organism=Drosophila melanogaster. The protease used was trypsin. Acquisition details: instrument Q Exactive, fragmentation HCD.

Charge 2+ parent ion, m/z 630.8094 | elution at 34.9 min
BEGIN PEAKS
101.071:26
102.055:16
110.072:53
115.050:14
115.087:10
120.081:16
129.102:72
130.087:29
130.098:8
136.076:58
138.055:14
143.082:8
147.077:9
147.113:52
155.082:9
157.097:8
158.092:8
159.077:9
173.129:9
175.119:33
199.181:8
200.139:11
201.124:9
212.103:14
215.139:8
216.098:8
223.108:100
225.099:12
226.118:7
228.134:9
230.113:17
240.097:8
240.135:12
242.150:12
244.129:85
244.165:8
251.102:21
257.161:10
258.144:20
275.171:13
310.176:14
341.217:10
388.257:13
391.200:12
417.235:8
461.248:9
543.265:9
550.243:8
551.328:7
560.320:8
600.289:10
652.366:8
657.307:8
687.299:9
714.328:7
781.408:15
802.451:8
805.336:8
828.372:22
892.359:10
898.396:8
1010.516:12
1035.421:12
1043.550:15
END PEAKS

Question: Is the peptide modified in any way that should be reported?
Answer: None.

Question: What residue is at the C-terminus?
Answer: Residue: lysine (K).

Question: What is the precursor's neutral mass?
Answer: Applying (m/z − 1.00728) × 2 yields 1259.604 Da.

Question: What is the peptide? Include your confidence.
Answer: SYTQETYLQK, confident

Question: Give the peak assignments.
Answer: 101.071 immonium Q, 102.055 immonium E, 129.102 y1-H2O, 130.087 y1-NH3, 136.076 immonium Y, 147.113 y1, 223.108 a2, 251.102 b2, 257.161 y2-H2O, 258.144 y2-NH3, 275.171 y2, 388.257 y3, 652.366 y5, 781.408 y6, 1010.516 y8

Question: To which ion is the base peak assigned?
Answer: The signal at m/z 223.108 corresponds to a2, namely the first 2 residues (SY), charge 1+, minus CO.

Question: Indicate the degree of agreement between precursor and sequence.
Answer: The m/z calculates to 630.8090, so the error is +0.7 ppm.

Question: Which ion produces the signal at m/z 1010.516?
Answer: What appears at m/z 1010.516 is y8, namely the last 8 residues (TQETYLQK), charge 1+.